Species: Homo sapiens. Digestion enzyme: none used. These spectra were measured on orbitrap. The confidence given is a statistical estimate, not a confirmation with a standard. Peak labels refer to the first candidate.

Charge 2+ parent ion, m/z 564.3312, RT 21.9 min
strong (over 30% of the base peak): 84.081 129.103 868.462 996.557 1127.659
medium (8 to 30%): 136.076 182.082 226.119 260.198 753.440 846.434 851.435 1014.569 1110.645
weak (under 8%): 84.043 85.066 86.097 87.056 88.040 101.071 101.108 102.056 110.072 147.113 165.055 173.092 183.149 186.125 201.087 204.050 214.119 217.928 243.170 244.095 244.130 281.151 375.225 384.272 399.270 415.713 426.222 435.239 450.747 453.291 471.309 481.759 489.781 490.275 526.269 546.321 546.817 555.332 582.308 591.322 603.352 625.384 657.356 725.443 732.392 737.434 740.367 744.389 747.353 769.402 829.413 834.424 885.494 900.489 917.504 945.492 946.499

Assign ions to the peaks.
[(84.043, "Imm-Q-17"), (84.081, "Imm-K-17"), (86.097, "Imm-L/I"), (88.040, "Imm-D"), (101.071, "Imm-Q"), (101.108, "a1"), (243.170, "y2-17"), (260.198, "y2"), (375.225, "y3"), (384.272, "b3"), (426.222, "b8-17^2"), (450.747, "y8^2"), (453.291, "b4-18"), (471.309, "b4"), (489.781, "b9-18^2"), (490.275, "b9-17^2"), (555.332, "precursor-18^2"), (625.384, "b6"), (657.356, "y6"), (725.443, "a7"), (744.389, "y7"), (753.440, "b7"), (851.435, "b8-17"), (868.462, "b8"), (900.489, "y8"), (996.557, "b9"), (1127.659, "precursor")]

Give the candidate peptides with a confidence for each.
{"KVRSPGQDKL": "99%"}

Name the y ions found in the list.
y2, y3, y6, y7 and y8.

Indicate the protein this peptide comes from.
C2 domain-containing protein 3 (C2CD3, Q4AC94), residues 886 to 895.

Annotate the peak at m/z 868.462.
At m/z 868.462: b8, corresponding to the first 8 residues (KVRSPGQD), charge 1+.

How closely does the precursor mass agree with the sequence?
+1.8 ppm, based on a calculated m/z of 564.3302.